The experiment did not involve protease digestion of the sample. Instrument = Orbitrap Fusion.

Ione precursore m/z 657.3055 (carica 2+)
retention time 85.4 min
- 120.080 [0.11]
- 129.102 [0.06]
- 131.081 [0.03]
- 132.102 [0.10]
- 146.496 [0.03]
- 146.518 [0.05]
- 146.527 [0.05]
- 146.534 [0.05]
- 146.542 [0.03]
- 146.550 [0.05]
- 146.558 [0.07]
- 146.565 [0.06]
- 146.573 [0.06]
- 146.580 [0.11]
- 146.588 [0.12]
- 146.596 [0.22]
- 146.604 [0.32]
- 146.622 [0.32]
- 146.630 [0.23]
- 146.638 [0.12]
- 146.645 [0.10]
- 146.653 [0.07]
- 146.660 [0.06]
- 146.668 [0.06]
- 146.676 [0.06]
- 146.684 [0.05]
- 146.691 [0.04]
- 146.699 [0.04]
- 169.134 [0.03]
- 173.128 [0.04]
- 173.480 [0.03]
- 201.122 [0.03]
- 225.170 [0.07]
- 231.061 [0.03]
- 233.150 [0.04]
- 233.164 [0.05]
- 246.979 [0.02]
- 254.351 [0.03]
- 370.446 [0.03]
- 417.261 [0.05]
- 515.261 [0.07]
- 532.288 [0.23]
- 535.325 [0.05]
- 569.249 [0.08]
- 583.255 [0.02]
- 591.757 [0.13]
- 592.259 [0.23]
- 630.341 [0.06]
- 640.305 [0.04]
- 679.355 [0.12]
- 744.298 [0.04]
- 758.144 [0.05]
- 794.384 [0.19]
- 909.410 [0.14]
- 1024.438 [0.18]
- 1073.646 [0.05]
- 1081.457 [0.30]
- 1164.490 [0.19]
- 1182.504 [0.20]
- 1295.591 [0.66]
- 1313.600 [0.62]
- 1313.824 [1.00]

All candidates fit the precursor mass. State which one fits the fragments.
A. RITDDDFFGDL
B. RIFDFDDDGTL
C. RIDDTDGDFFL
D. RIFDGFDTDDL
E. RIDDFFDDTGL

B, that is, RIFDFDDDGTL.

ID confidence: 99%
Ion assignments:
1313.600: prec
1081.457: b9
532.288: b4
1182.504: b10
1164.490: b10-18
794.384: b6
1024.438: b8
909.410: b7
591.757: b10^2
679.355: b5
120.080: imm(F)
132.102: y1
515.261: b4-17
417.261: b3
233.150: y2